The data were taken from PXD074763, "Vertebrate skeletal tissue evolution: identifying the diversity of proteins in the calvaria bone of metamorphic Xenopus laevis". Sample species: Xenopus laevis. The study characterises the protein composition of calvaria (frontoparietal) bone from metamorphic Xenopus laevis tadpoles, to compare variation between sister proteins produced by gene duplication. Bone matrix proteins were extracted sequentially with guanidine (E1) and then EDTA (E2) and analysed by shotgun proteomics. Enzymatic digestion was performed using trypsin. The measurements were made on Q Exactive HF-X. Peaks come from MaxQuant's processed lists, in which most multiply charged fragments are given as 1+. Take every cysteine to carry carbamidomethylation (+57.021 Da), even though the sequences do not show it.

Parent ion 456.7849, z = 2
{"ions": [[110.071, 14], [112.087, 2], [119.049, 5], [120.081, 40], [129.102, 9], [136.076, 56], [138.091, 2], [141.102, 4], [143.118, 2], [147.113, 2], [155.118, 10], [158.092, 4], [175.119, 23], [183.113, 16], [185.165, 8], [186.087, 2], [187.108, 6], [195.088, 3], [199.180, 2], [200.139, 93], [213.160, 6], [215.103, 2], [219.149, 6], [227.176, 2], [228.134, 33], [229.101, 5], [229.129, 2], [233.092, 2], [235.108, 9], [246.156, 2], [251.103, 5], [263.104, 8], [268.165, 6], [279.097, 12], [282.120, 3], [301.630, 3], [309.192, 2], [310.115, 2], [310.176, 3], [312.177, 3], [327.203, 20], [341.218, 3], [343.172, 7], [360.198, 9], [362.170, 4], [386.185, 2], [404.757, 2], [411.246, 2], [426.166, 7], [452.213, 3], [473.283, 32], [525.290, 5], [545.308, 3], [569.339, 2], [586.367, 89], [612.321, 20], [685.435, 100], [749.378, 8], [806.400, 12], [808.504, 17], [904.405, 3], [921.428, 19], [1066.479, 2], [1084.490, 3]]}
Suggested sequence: NLVILNAR (confidence 0.99)
Modified residues: none | Calculated mass: 911.5553 Da | Error: -0.0 ppm | Intensity explained: 56% | Bonds covered: 6 of 7 | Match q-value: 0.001 | Neutral mass: 911.555 Da
Matched peaks:
- 175.119: y1
- 246.156: y2
- 360.198: y3
- 473.283: y4
- 586.367: y5
- 685.435: y6
- 228.134: b2
- 327.203: b3
- 158.092: y1-NH3
- 229.129: y2-NH3
- 343.172: y3-NH3
- 569.339: y5-NH3
- 309.192: b3-H2O
- 310.176: b3-NH3
- 200.139: a2
- 185.165: internal LV-CO
- 186.087: internal NA
- 199.180: internal IL-CO
- 213.160: internal LV
- 227.176: internal IL
- 341.218: internal ILN
- 112.087: immonium R-NH3